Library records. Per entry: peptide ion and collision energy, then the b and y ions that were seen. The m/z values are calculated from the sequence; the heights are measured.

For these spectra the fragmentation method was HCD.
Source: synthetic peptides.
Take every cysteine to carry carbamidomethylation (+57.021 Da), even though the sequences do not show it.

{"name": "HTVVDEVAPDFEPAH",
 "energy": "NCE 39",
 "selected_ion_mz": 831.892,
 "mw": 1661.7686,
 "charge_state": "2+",
 "mass": [156.077, 324.167, 239.114, 227.114, 338.182, 681.320, 663.304, 552.278, 812.357, 437.251, 780.389, 851.426, 453.209, 600.278, 883.394, 763.362],
 "y": [100, 60, 55, 22, 11, 10, 9, 8, 7, 6, 5, 5, 3, 3, 2, 1],
 "annotation": ["y1", "y3", "b2", "y2", "b3", "b6", "y12^2", "b5", "y7", "b4", "b7", "b8", "y4", "y5", "y8", "y14^2"]}

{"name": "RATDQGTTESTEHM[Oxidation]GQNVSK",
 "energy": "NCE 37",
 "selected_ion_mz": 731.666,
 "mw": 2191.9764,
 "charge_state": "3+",
 "mass": [234.145, 444.220, 1277.560, 147.113, 632.336, 707.813, 629.300, 960.438, 730.348, 930.892, 831.396, 572.279, 732.325, 1148.518, 779.372, 916.431, 333.213, 458.719, 781.331, 1047.470, 447.256, 873.871, 983.426, 1414.619, 315.154, 809.842, 524.239, 365.678, 980.427, 1233.553, 329.193, 286.643, 575.315],
 "y": [100, 88, 63, 45, 44, 41, 37, 37, 35, 35, 22, 21, 21, 20, 19, 19, 16, 16, 16, 15, 14, 13, 12, 12, 9, 9, 8, 7, 7, 7, 6, 5, 4],
 "annotation": ["y2", "b4", "b12", "y1", "y6", "b13^2", "b6", "b9", "b7", "b17^2", "b8", "b5", "y13^2", "b11", "y7", "y8", "y3", "y8^2", "b14^2", "b10", "y4", "b16^2", "y18^2", "b13", "b6^2", "b15^2", "b10^2", "b7^2", "b18^2", "y11", "b3", "b5^2", "y5"]}

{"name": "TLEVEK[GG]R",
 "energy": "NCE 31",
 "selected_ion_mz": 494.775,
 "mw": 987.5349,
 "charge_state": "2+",
 "mass": [774.410, 645.368, 215.139, 546.299, 175.119, 417.257, 344.182, 887.495],
 "y": [100, 46, 32, 25, 19, 10, 9, 5],
 "annotation": ["y5", "y4", "b2", "y3", "y1", "y2", "b3", "y6"]}

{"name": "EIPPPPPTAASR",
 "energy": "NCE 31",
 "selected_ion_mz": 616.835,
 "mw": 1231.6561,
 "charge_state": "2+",
 "mass": [495.772, 447.246, 398.719, 796.431, 350.193, 893.484, 699.378, 990.537, 602.326, 243.134, 301.666],
 "y": [100, 53, 49, 29, 15, 13, 8, 6, 5, 3, 2],
 "annotation": ["y10^2", "y9^2", "y8^2", "y8", "y7^2", "y9", "y7", "y10", "y6", "b2", "y6^2"]}

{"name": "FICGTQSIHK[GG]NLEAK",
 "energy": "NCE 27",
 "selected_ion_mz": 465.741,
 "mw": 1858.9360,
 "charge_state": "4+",
 "mass": [533.935, 577.320, 720.384, 218.150, 477.262, 261.160, 641.349, 147.113, 800.399, 691.873, 421.190, 816.457, 533.804, 574.320, 347.193, 571.630, 953.516, 579.260, 460.277, 478.212, 408.732, 461.584, 385.216],
 "y": [100, 96, 47, 44, 38, 37, 28, 25, 23, 22, 19, 19, 18, 14, 11, 11, 10, 8, 7, 4, 3, 3, 2],
 "annotation": ["y13^3", "y9^2", "y12^2", "y2", "y7^2", "b2", "y10^2", "y1", "y13^2", "y11^2", "b3", "y6", "y8^2", "y5", "y3", "y14^3", "y7", "b5", "y4", "b4", "y6^2", "y11^3", "y9^3"]}

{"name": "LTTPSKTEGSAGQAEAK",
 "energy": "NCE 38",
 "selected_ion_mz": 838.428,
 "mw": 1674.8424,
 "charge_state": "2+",
 "mass": [1048.491, 218.150, 680.839, 818.400, 947.443, 418.230, 1360.670, 147.113, 603.310, 347.193, 1263.618, 215.139, 1176.585, 674.347, 761.379, 588.796, 731.363, 632.312, 546.288, 1073.547, 1130.569],
 "y": [100, 83, 71, 71, 51, 49, 49, 45, 34, 26, 26, 21, 21, 20, 17, 15, 14, 13, 7, 6, 6],
 "annotation": ["y11", "y2", "y14^2", "y9", "y10", "y4", "y14", "y1", "y6", "y3", "y13", "b2", "y12", "y7", "y8", "y12^2", "y15^2", "y13^2", "y5", "b11", "b12"]}

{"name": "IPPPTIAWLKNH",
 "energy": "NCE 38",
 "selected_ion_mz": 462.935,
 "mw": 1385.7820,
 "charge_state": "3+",
 "mass": [156.077, 540.303, 588.830, 270.120, 511.299, 398.215, 697.378, 211.144, 768.415, 506.297, 491.777, 1079.600, 982.547, 881.499, 349.193, 637.356],
 "y": [100, 96, 92, 54, 45, 40, 32, 31, 30, 24, 20, 19, 18, 17, 10, 10],
 "annotation": ["y1", "y9^2", "y10^2", "y2", "y4", "y3", "y5", "b2", "y6", "b5", "y8^2", "y9", "y8", "y7", "y5^2", "y11^2"]}

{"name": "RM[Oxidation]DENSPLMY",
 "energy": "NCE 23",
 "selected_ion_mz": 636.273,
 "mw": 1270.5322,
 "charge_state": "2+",
 "mass": [959.425, 480.216, 313.122, 182.081, 749.288, 545.736, 1090.466, 423.674, 523.258, 610.291, 662.256, 375.148, 548.213],
 "y": [100, 35, 31, 27, 25, 22, 20, 16, 13, 3, 3, 2, 1],
 "annotation": ["b8", "b8^2", "y2", "y1", "b6", "b9^2", "b9", "b7^2", "y4", "y5", "b5", "b6^2", "b4"]}

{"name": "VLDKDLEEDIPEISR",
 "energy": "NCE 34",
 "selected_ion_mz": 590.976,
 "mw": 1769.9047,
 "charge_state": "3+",
 "mass": [601.330, 301.169, 1057.505, 504.278, 375.235, 175.119, 213.160, 571.309, 684.393, 714.414, 813.435, 829.441, 262.151, 328.187, 942.478, 456.282, 529.256, 1170.589],
 "y": [100, 41, 18, 17, 16, 6, 6, 6, 5, 5, 5, 4, 3, 2, 2, 1, 1, 1],
 "annotation": ["y5", "y5^2", "b9", "y4", "y3", "y1", "b2", "b5", "b6", "y6", "b7", "y7", "y2", "b3", "b8", "b4", "b9^2", "b10"]}

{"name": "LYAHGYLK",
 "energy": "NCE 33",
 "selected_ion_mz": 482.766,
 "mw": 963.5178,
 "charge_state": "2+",
 "mass": [688.378, 617.341, 480.282, 147.113, 851.441, 542.272, 277.155, 705.336, 426.224, 309.174, 344.692, 260.197, 423.260, 485.251, 818.420, 348.192],
 "y": [100, 58, 56, 50, 48, 36, 34, 34, 33, 26, 24, 19, 12, 5, 5, 3],
 "annotation": ["y6", "y5", "y4", "y1", "y7", "b5", "b2", "b6", "y7^2", "y5^2", "y6^2", "y2", "y3", "b4", "b7", "b3"]}

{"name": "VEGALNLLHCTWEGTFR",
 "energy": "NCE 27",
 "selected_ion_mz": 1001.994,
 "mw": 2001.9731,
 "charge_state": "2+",
 "mass": [1193.516, 1056.457, 1306.600, 887.938, 767.367, 947.531, 1533.727, 480.257, 697.388, 896.426, 823.909, 357.177, 795.378, 175.119, 1419.684, 584.304, 1523.731, 286.140, 470.261, 609.299, 810.472, 952.460, 1646.811, 597.261, 710.346, 859.428, 322.187],
 "y": [100, 54, 48, 34, 22, 21, 20, 19, 18, 17, 16, 14, 14, 13, 13, 11, 11, 9, 9, 9, 9, 7, 7, 6, 6, 6, 4],
 "annotation": ["y9", "y8", "y10", "y15^2", "y12^2", "b9", "y12", "y4", "b7", "y7", "y13^2", "b4", "y6", "y1", "y11", "b6", "b13", "b3", "b5", "y5", "b8", "y16^2", "y13", "y9^2", "y11^2", "y14^2", "y2"]}

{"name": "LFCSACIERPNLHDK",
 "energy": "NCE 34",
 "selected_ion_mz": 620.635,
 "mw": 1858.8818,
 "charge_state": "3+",
 "mass": [800.372, 720.357, 147.113, 262.140, 873.906, 676.841, 399.199, 723.378, 261.160, 641.322, 879.480, 1008.522, 421.190, 1121.606, 512.283, 1281.637],
 "y": [100, 62, 34, 27, 25, 24, 18, 17, 15, 12, 10, 8, 5, 5, 4, 4],
 "annotation": ["y13^2", "y12^2", "y1", "y2", "y14^2", "y11^2", "y3", "y6", "b2", "y10^2", "y7", "y8", "b3", "y9", "y4", "y10"]}

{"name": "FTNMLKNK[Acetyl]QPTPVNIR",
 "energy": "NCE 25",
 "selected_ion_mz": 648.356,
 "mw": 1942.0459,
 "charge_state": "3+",
 "mass": [796.468, 598.367, 847.972, 574.300, 398.737, 725.430, 1147.593, 249.123, 510.271, 668.888, 790.951, 1019.534, 299.687, 363.166, 673.350, 898.496, 607.291, 699.415, 494.207, 849.429, 547.819, 622.826, 924.526, 175.119],
 "y": [100, 62, 40, 26, 25, 22, 20, 15, 12, 11, 11, 11, 10, 10, 8, 8, 6, 6, 3, 3, 2, 2, 2, 1],
 "annotation": ["y7", "y5", "y14^2", "b9^2", "y7^2", "y12^2", "b9", "b2", "b8^2", "y11^2", "y13^2", "b8", "y5^2", "b3", "b11^2", "y15^2", "b5", "y6", "b4", "b7", "y9^2", "b10^2", "y8", "y1"]}

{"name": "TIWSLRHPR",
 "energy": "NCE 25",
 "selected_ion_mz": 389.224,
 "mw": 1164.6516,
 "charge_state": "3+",
 "mass": [476.267, 532.809, 383.228, 215.139],
 "y": [100, 7, 5, 4],
 "annotation": ["y7^2", "y8^2", "y6^2", "b2"]}